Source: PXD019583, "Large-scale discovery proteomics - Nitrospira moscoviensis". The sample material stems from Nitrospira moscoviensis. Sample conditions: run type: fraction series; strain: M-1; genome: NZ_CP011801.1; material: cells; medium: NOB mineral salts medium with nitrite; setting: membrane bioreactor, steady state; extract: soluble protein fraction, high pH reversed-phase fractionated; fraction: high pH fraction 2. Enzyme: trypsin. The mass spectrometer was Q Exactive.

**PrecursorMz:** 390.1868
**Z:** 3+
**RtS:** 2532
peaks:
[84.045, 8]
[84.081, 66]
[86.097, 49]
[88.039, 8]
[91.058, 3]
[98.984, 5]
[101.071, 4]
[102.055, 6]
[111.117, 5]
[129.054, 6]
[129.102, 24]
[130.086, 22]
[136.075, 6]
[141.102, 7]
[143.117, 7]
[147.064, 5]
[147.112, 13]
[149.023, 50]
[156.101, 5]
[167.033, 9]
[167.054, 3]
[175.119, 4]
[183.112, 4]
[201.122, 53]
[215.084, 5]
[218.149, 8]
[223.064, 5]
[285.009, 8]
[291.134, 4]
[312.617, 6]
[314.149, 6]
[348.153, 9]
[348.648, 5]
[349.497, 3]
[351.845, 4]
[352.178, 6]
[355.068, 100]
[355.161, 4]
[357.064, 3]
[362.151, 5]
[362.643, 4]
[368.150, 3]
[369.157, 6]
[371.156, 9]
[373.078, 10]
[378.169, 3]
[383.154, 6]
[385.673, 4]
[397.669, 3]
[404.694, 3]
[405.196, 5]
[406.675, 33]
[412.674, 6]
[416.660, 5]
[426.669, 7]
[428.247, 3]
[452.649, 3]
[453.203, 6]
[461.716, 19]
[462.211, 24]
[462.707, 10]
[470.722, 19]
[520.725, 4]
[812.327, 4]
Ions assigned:
147.112 y1+
218.149 y2+
385.673 y7++
470.722 y9++
314.149 y9+++
351.845 y10+++
129.102 y1-H2O+
130.086 y1-NH3+
428.247 y4-NH3+
461.716 y9-H2O++
462.211 y9-NH3++
88.039 a1+
201.122 a2+
84.045 imm(Q-NH3)
84.081 imm(K-NH3)
86.097 imm(L/I)
101.071 imm(Q)
Top hit: DIGLSAEQVAK and a calcium ion in place of two protons (+37.947 Da), position not fixed by the fragments, possible
Neutral mass: 1167.539 Da